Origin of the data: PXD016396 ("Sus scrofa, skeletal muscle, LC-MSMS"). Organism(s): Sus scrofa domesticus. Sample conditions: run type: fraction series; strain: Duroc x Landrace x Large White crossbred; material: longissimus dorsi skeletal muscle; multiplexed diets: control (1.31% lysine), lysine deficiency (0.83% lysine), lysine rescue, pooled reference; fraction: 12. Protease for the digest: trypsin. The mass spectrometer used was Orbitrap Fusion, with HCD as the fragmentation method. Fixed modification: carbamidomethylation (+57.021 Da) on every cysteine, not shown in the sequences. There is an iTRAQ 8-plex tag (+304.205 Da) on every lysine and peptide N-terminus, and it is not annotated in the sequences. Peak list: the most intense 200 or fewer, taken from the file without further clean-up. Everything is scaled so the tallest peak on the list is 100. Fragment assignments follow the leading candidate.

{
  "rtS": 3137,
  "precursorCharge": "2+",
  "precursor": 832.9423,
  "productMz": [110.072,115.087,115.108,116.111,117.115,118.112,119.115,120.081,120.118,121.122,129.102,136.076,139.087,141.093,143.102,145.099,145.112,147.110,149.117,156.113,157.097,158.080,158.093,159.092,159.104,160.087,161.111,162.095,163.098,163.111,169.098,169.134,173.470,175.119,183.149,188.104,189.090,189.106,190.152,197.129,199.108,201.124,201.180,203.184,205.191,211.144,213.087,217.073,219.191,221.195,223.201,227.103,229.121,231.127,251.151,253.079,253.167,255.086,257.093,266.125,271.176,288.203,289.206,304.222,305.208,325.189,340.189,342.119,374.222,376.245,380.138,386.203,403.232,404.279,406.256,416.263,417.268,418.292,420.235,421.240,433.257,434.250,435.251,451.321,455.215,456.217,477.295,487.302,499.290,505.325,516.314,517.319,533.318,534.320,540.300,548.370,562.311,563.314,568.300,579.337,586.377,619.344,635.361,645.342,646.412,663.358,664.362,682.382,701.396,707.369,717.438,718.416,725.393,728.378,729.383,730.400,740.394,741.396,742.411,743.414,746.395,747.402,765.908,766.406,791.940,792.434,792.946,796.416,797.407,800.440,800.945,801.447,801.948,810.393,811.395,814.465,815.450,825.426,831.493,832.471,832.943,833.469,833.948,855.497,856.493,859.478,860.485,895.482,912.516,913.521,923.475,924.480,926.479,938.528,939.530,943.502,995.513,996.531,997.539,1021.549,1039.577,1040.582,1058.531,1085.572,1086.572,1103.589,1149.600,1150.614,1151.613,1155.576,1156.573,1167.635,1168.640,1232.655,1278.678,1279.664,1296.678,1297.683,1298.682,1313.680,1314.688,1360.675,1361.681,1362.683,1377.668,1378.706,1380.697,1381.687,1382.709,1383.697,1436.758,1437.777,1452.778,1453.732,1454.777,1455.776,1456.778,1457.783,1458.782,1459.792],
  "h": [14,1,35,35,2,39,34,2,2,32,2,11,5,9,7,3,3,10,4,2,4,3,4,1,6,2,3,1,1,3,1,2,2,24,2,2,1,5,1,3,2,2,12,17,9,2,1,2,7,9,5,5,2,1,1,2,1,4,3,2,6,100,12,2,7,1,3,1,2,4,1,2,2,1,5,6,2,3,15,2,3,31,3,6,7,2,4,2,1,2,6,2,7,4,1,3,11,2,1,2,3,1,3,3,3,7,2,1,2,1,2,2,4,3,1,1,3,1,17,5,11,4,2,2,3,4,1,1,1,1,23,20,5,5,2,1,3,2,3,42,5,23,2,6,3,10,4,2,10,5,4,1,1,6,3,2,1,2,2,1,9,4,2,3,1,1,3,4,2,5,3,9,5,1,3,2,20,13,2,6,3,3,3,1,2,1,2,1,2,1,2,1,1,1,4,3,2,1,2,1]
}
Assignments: {"175.119": "y1", "288.203": "y2", "403.232": "y3", "516.314": "y4", "742.411": "y6", "855.497": "y7", "1103.589": "y9", "434.250": "b1", "562.311": "b2", "663.358": "b3", "810.393": "b4", "923.475": "b5", "1377.668": "b9", "158.093": "y1-NH3", "271.176": "y2-NH3", "386.203": "y3-NH3", "499.290": "y4-NH3", "725.393": "y6-NH3", "938.528": "y8-CH4SO", "1039.577": "y9-CH4SO", "1085.572": "y9-H2O", "1167.635": "y10-CH4SO", "645.342": "b3-H2O", "746.395": "b4-CH4SO", "859.478": "b5-CH4SO", "1313.680": "b9-CH4SO", "1360.675": "b9-NH3", "406.256": "a1", "635.361": "a3", "895.482": "a5", "800.945": "precursor-CH4SO^2", "832.943": "precursor^2", "455.215": "internal PELD", "568.300": "internal PELDL", "115.108": "tag reporter", "116.111": "tag reporter", "117.115": "tag reporter", "118.112": "tag reporter", "119.115": "tag reporter", "120.118": "tag reporter", "121.122": "tag reporter", "289.206": "y2 isotope", "435.251": "b1 isotope", "456.217": "internal PELD isotope", "517.319": "y4 isotope", "563.314": "b2 isotope", "664.362": "b3 isotope", "743.414": "y6 isotope", "747.402": "b4-CH4SO isotope", "801.447": "precursor-CH4SO^2 isotope", "801.948": "precursor-CH4SO^2 2nd isotope", "811.395": "b4 isotope", "856.493": "y7 isotope", "860.485": "b5-CH4SO isotope", "924.480": "b5 isotope", "939.530": "y8-CH4SO isotope", "1040.582": "y9-CH4SO isotope", "1086.572": "y9-H2O isotope", "1168.640": "y10-CH4SO isotope", "1314.688": "b9-CH4SO isotope", "1361.681": "b9-NH3 isotope", "1362.683": "b9-NH3 2nd isotope"}
Proposed peptide: EQTM[Oxidation]LPELDLR
Reliability: 99%
PTMs: oxidation on M4; Chemical formula: C64[13C]7H121N18[15N]O24S; Intensity explained: 54%